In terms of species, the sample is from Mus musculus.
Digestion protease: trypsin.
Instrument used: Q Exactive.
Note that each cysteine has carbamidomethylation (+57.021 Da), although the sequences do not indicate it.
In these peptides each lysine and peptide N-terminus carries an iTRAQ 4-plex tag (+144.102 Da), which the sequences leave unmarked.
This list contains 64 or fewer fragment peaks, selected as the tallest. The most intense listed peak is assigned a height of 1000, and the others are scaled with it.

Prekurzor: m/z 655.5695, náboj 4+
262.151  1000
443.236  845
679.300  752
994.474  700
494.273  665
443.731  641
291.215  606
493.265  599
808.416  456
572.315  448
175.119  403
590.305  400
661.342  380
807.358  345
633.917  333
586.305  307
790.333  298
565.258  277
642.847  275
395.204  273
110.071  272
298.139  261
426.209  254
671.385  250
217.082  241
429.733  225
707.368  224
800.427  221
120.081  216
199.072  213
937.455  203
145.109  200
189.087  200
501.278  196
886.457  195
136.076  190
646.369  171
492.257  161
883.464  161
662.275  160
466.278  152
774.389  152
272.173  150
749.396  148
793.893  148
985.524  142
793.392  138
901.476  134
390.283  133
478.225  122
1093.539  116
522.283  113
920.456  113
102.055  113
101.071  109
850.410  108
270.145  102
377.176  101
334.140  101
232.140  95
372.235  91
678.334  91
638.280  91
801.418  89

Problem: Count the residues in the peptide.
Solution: Number of residues: 22.

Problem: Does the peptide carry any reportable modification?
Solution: No, none.

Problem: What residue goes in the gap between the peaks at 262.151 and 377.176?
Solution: Gap: 115.025 | Match: aspartate (D) | Residue mass: 115.027

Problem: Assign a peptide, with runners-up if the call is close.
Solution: SYVPTGHVWLEGDNLQNSTDSR
P(correct): 0.99

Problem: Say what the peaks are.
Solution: 101.071 Q immonium, 102.055 E immonium, 110.071 H immonium, 136.076 Y immonium, 145.109 tag ion, 175.119 y1, 189.087 int(ST), 199.072 int(TD-H2O), 217.082 int(TD), 232.140 b1, 262.151 y2, 377.176 y3, 395.204 b2, 443.731 b7 2+, 466.278 a3, 478.225 y4, 492.257 int(PTGHV), 493.265 b8 2+, 494.273 b3, 565.258 y5, 586.305 b9 2+, 642.847 b10 2+, 662.275 y6-NH3, 678.334 int(PTGHVW), 679.300 y6, 707.368 b11 2+, 749.396 b6, 790.333 y7-NH3, 793.392 b13 2+, 793.893 b13 2+ iso1, 807.358 y7, 850.410 b14 2+, 886.457 b7, 985.524 b8

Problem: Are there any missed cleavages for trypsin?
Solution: There are none.

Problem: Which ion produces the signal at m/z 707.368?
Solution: The ion b11 2+ gives the peak at m/z 707.368; it corresponds to the first 11 residues (SYVPTGHVWLE), charge 2+.

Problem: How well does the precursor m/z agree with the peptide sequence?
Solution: With a calculated m/z of 655.5693, the error comes to +0.2 ppm.